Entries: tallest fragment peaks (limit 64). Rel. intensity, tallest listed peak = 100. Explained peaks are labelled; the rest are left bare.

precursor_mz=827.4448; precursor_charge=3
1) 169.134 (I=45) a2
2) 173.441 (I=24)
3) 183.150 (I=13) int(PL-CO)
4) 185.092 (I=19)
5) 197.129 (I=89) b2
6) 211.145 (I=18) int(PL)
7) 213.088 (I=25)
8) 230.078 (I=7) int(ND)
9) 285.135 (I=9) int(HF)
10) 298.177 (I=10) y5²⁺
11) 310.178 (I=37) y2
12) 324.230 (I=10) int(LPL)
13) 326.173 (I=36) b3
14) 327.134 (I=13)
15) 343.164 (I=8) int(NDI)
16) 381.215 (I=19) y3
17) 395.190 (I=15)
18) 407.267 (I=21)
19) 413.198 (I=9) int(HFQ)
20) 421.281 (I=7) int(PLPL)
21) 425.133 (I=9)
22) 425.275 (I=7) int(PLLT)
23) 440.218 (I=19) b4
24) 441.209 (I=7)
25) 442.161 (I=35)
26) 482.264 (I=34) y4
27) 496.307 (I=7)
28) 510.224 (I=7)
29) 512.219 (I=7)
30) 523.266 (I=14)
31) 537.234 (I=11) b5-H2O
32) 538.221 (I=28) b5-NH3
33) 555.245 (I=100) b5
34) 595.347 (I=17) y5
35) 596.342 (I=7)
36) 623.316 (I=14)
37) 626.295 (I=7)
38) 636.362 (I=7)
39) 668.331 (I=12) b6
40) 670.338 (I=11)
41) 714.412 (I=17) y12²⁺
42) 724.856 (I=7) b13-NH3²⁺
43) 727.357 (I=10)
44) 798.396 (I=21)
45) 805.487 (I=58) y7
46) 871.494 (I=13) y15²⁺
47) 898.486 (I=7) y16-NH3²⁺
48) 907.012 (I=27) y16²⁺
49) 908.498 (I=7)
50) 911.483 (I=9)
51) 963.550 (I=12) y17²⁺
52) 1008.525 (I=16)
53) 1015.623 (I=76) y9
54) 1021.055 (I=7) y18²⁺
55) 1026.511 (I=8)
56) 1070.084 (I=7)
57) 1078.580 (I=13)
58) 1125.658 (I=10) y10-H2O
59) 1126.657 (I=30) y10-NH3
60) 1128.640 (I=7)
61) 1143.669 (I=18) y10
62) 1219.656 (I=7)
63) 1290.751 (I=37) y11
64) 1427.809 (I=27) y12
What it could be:
#1 (+26)-LGENDIATNVHFQPLPLLTAYK | 90%
Modifications: an acetaldehyde adduct on the N-terminus
Calculated mass: 2479.3111 Da
Precursor error: +0.6 ppm
Intensity explained: 72%
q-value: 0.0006
From protein: DegT/DnrJ/EryC1/StrS aminotransferase family protein (HMPREF0397_1958, D5RFH3)
Position in protein: 344-365
Neutral mass: 2479.313 Da

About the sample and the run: The sample comes from Fusobacterium nucleatum subsp. nucleatum ATCC 23726. The sample: strain: ATCC 23726. The peptides come from proteins digested with trypsin. The measurements used Orbitrap Fusion as the mass spectrometer and HCD for fragmentation.